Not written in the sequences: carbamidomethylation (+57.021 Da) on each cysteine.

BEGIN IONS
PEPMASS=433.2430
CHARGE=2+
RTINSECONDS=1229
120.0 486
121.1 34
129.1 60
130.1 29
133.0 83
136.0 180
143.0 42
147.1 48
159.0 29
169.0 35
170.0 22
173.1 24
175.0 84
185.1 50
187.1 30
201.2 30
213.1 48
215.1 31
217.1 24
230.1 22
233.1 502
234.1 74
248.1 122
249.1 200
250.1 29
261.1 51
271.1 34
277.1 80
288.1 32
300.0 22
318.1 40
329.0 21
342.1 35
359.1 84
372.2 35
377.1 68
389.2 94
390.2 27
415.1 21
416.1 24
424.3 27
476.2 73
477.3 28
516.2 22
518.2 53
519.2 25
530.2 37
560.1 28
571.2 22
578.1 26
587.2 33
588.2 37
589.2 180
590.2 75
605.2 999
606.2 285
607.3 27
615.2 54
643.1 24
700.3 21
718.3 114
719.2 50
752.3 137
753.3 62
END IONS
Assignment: LYLSKNQ
Estimated probability: 0.98
Elemental formula: C39H64N10O12
Theoretical neutral mass: 864.4705 Da
Matched intensity: 46%
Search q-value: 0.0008
Protein: Decorin (DCN, P07585)
Residues: 134-140
Organism: Homo sapiens
Neutral mass: 864.471 Da
Residues whose order the peaks leave open: none
Fragment matches: 605.2 -> b5, 606.2 -> b5 iso1, 249.1 -> a2, 136.0 -> imm(Y), 589.2 -> y5, 752.3 -> y6, 389.2 -> y3, 277.1 -> b2, 590.2 -> y5 iso1, 476.2 -> y4, 753.3 -> y6 iso1, 261.1 -> y2, 147.1 -> y1, 587.2 -> b5-H2O, 571.2 -> y5-H2O

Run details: Species of origin: Homo sapiens. Experimental condition: material: frozen kidney biopsy tissue; extract: IgG co-immunoprecipitation (protein G beads). For digestion, trypsin was used. Spectra were acquired on Orbitrap Fusion Lumos. Low-resolution MS/MS; allow 0.5 m/z on fragment masses.